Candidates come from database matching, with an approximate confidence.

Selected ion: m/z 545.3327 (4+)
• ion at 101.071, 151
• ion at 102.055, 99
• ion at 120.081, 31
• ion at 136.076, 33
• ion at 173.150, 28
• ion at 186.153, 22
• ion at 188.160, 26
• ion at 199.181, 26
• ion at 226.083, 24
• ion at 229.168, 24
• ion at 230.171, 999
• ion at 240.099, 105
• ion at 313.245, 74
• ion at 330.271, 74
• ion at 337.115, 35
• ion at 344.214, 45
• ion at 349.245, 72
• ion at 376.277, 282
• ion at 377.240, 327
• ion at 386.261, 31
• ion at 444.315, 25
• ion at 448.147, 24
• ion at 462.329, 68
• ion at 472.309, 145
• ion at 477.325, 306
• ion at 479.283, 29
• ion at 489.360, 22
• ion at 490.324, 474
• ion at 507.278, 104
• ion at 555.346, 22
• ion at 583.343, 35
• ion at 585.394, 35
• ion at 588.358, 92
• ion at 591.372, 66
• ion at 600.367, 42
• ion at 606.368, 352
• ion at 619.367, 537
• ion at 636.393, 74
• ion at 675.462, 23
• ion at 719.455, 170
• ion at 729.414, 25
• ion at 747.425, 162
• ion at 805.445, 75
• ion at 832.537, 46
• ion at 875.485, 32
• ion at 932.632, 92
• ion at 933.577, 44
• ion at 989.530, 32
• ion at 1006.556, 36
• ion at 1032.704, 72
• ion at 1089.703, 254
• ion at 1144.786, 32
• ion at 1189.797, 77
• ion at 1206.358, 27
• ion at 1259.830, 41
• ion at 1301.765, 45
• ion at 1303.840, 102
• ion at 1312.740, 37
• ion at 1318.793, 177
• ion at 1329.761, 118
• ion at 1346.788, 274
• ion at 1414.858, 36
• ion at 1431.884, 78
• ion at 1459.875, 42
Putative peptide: (tmt)-FLEQQNK(tmt)LLETK(tmt) - 99%
Chemical formula: C91[13C]12H171N20[15N]3O27 | Calculated monoisotopic mass: 2177.3028 Da | Bond coverage: 11 of 11 | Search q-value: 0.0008 | Order not fixed by the main ion series: none
Peak annotations: whole tag (230.171), b3 (619.367), b2 (490.324), y3 (606.368), b1 (377.240), y2 (477.325), y1 (376.277), b7 (1346.788), a7 (1318.793), y4 (719.455), b4 (747.425), imm Q (101.071), b2-H2O (472.309), b7-NH3 (1329.761), y7 (1303.840), imm E (102.055), y3-H2O (588.358), a8 (1431.884), y6 (1189.797), a1 (349.245), a2 (462.329), a3 (591.372), y5 (832.537), b8 (1459.875), int QNK(tmt) (600.367), int NK(tmt)L (585.394), b5 (875.485), b6 (989.530), imm F (120.081), b4-H2O (729.414)

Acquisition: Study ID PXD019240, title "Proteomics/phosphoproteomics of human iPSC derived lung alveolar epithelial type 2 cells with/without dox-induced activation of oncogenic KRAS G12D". The sample derives from Homo sapiens. Sample conditions: strain: iPSC line with NKX2-1 GFP and SFTPC tdTomato reporters; material: iPSC-derived alveolar epithelial type 2 cells; genotype: doxycycline-inducible KRAS G12D in AAVS1; extract: whole proteome; tmt mix: doxycycline vs vehicle. Digestion protease: trypsin. Spectrometer: Q Exactive HF-X. The peak lists were processed by MaxQuant, which moves fragments of known charge to their 1+ m/z.